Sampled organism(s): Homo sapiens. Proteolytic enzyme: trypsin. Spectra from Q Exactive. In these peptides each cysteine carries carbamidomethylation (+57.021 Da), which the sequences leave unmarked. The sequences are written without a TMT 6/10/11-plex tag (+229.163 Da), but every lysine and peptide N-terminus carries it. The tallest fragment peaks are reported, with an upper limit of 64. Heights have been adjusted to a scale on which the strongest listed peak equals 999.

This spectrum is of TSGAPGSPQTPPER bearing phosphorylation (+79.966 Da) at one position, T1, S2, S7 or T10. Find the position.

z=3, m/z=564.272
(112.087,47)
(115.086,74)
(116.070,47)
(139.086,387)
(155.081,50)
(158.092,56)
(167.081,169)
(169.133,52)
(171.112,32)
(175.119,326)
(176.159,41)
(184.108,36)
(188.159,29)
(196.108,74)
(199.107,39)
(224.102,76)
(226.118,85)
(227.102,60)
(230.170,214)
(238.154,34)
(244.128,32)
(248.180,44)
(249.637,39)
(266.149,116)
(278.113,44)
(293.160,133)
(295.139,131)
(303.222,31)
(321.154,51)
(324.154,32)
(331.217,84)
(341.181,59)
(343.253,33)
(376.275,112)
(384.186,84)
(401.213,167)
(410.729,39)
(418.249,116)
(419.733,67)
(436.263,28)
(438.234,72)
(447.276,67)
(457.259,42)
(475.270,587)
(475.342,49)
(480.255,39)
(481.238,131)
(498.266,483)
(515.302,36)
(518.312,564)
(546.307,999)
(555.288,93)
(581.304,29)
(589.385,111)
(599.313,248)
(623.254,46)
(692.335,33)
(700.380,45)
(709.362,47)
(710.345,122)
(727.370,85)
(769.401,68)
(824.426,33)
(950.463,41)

S7 is the modified position, so the peptide reads TSGAPGS[Phospho]PQTPPER. The ions y5 at 599.313, y6 at 727.370 and y7 at 824.426 fit S7 and not T10. ion(s): b2 at 418.249, b3 at 475.270 and b4 at 546.307 | fits: S7 | does not fit: S2. A fit to b2 at 418.249, b3 at 475.270 and b4 at 546.307 is obtained with S7 and not with T1.

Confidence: confident
Fragment assignments: 175.119 -> y1; 401.213 -> y3; 498.266 -> y4; 249.637 -> y4++; 599.313 -> y5; 727.370 -> y6; 824.426 -> y7; 331.217 -> b1; 418.249 -> b2; 475.270 -> b3; 546.307 -> b4; 700.380 -> b6; 158.092 -> y1-NH3; 384.186 -> y3-NH3; 480.255 -> y4-H2O; 481.238 -> y4-NH3; 581.304 -> y5-H2O; 709.362 -> y6-H2O; 710.345 -> y6-NH3; 950.463 -> y9-H3PO4; 457.259 -> b3-H2O; 769.401 -> b7-H3PO4; 303.222 -> a1; 447.276 -> a3; 518.312 -> a4; 155.081 -> int(PG); 171.112 -> int(TP-CO); 199.107 -> int(TP); 226.118 -> int(PQ); 227.102 -> int(PE); 324.154 -> int(PPE); 112.087 -> imm. R-NH3; 230.170 -> intact tag